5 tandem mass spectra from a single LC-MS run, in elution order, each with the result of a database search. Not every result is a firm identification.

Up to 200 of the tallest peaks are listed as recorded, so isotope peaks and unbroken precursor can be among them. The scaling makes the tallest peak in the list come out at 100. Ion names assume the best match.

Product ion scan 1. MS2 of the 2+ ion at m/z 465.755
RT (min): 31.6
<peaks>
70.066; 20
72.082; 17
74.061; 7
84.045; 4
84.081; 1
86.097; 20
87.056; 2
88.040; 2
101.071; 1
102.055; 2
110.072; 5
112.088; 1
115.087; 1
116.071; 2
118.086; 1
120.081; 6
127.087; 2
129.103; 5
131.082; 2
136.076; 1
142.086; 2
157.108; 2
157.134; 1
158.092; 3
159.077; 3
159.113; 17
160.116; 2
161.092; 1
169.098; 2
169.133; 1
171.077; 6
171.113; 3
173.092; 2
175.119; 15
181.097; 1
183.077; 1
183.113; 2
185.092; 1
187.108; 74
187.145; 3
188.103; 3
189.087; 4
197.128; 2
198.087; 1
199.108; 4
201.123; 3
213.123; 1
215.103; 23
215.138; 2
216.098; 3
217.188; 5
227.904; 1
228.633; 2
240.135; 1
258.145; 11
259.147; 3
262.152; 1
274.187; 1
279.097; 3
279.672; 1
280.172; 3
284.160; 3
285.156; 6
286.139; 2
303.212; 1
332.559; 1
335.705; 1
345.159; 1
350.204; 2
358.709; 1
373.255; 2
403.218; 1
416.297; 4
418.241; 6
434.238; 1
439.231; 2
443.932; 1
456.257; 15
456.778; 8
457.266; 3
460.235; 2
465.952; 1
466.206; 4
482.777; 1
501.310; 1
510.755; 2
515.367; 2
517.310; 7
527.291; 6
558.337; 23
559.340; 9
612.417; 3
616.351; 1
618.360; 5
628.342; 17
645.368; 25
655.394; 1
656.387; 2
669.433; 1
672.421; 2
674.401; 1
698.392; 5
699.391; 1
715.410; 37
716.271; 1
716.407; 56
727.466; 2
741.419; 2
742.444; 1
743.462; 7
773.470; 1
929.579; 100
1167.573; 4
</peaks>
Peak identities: 72.082 = imm V | 84.045 = imm Q-17 | 88.040 = a1 | 101.071 = imm Q | 112.088 = imm R-17 | 131.082 = int(AS-28) | 157.108 = y1-18 | 158.092 = y1-17 | 159.077 = int(AS) | 171.113 = int(VA) | 175.119 = y1 | 187.108 = a2 | 198.087 = int(ASG-18) | 215.103 = b2 | 216.098 = int(ASG) | 258.145 = a3 | 259.147 = a3 iso1 | 274.187 = y2 | 279.672 = y5^2 | 285.156 = int(GQV) | 286.139 = b3 | 358.709 = y7^2 | 373.255 = y3 | 501.310 = y4 | 558.337 = y5 | 559.340 = y5 iso1 | 628.342 = y6-17 | 645.368 = y6 | 698.392 = y7-18 | 699.391 = y7-18 iso1 | 716.407 = y7
Match: DVASGQVVR (85%); or none of these (15%)

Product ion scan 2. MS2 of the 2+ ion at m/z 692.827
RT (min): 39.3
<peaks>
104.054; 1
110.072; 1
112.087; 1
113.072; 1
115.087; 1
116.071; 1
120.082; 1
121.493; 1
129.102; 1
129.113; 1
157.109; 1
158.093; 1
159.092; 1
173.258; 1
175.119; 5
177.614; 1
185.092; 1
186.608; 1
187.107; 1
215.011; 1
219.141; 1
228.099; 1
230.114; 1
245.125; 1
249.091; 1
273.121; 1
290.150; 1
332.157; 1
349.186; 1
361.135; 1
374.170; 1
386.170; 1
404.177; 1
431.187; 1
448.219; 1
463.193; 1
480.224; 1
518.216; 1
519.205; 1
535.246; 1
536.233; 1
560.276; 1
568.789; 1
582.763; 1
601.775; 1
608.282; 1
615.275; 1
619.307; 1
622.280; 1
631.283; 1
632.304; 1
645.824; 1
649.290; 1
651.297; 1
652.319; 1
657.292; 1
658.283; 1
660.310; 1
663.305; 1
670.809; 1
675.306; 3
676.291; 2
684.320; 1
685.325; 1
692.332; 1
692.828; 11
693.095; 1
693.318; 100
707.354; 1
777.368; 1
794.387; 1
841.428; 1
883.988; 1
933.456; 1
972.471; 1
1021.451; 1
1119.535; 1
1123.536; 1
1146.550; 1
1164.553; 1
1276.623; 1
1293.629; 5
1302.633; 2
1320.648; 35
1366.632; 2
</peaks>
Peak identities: no assignments
Match: no reliable match

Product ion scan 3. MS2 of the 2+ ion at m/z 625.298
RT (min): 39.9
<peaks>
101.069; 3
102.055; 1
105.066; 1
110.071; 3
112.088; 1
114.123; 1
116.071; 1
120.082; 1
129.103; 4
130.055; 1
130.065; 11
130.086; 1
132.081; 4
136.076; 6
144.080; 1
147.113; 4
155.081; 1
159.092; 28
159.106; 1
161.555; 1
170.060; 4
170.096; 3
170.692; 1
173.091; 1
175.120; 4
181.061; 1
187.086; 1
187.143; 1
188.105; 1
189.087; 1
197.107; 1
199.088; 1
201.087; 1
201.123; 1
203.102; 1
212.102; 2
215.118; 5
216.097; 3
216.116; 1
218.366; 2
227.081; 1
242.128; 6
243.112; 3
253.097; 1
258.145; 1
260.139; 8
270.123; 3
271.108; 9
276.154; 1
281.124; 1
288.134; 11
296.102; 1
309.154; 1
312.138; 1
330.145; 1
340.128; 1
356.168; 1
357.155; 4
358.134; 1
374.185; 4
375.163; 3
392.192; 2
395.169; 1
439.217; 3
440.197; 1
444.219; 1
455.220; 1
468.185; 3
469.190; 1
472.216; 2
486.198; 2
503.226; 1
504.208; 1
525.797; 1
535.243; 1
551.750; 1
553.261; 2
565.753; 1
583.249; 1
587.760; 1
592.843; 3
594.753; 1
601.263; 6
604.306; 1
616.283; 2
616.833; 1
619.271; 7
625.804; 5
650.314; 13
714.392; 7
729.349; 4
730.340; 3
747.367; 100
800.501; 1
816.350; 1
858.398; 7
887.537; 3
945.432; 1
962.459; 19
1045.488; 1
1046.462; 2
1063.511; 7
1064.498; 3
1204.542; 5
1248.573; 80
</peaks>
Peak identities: no assignments
Match: not identified

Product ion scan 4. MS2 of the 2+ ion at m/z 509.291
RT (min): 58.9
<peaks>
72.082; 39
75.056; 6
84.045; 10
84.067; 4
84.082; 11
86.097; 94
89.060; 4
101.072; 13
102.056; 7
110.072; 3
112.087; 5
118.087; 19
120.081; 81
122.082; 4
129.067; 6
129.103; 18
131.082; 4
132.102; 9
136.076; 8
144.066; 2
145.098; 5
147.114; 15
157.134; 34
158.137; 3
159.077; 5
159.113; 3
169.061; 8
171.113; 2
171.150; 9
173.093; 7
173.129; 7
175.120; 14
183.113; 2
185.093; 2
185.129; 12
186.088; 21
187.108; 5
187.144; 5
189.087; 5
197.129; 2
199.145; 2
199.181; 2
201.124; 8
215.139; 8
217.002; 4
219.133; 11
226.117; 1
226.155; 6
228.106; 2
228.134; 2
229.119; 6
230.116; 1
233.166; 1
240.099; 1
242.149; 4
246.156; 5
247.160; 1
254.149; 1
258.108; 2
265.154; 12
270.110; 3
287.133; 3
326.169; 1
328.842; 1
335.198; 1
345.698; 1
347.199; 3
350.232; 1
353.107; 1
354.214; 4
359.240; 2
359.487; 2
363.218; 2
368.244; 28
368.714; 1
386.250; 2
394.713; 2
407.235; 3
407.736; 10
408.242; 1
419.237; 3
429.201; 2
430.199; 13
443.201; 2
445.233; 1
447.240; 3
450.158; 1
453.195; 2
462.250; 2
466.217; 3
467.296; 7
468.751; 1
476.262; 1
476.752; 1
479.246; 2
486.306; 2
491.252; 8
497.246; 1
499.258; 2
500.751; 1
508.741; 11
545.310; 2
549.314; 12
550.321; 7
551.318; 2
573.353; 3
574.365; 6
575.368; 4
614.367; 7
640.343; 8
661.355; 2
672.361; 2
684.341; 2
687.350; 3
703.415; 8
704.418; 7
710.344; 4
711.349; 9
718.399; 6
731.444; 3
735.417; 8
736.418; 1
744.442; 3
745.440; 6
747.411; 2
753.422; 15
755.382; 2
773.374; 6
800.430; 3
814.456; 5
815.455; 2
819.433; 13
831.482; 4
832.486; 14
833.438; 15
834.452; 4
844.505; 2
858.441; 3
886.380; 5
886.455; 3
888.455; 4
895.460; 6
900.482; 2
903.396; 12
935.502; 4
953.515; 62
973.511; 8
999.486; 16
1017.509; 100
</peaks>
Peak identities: 72.082 = imm V | 84.045 = imm Q-17 | 84.082 = imm K-17 | 86.097 = imm L/I | 101.072 = imm Q | 118.087 = y1 | 120.081 = imm F | 169.061 = b2-17 | 186.088 = b2 | 265.154 = y2 | 270.110 = b3-17 | 287.133 = b3 | 354.214 = int(PKQ) | 407.736 = y7-18^2 | 408.242 = y7-18^2 iso1 | 467.296 = int(PKQL) | 614.367 = int(PKQLF) | 640.343 = b6 | 731.444 = y6 | 735.417 = b7-18 | 736.418 = b7-18 iso1 | 753.422 = b7 | 832.486 = y7 | 900.482 = b8
Match: GQTPKQLFV (40%); or none of these (60%)

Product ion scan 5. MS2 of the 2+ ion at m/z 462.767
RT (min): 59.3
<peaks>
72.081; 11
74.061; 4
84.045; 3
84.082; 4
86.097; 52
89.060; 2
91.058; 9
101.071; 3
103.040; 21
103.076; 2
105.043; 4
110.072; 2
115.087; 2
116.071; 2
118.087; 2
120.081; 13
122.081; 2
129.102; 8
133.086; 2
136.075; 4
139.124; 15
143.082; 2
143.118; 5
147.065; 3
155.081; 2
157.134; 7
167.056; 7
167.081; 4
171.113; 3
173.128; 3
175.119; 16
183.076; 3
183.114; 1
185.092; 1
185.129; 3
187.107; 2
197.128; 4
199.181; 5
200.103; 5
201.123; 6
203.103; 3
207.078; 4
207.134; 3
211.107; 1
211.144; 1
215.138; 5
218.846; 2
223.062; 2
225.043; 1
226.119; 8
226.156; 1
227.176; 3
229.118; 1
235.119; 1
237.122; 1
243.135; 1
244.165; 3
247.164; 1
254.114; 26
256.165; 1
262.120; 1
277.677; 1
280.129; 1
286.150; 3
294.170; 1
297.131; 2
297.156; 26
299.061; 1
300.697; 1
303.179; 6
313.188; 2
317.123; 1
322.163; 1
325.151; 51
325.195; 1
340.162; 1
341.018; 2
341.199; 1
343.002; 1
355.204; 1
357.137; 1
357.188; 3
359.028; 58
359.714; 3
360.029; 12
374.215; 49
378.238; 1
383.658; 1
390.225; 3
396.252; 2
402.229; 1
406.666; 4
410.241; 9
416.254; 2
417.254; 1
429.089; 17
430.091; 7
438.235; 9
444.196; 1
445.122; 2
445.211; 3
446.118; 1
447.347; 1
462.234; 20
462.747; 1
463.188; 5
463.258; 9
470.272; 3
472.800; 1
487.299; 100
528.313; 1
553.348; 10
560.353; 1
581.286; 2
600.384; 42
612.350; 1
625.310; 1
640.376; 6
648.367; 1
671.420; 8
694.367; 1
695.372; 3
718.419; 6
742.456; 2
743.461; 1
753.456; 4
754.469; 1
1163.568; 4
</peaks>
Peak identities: no assignments
Match: unassigned

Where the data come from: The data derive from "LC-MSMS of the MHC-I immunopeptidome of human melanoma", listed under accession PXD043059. Sample organism: Homo sapiens. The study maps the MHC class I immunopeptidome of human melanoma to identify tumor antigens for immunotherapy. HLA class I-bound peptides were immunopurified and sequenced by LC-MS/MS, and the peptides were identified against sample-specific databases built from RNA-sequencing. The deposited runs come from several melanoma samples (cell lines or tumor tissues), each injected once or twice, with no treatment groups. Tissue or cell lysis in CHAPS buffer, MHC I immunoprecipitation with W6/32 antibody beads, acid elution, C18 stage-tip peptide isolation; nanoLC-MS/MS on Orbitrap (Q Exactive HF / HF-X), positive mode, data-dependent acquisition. Experimental condition: extract: MHC class I immunoprecipitated peptides. Peptides analyzed as is, no protease digest.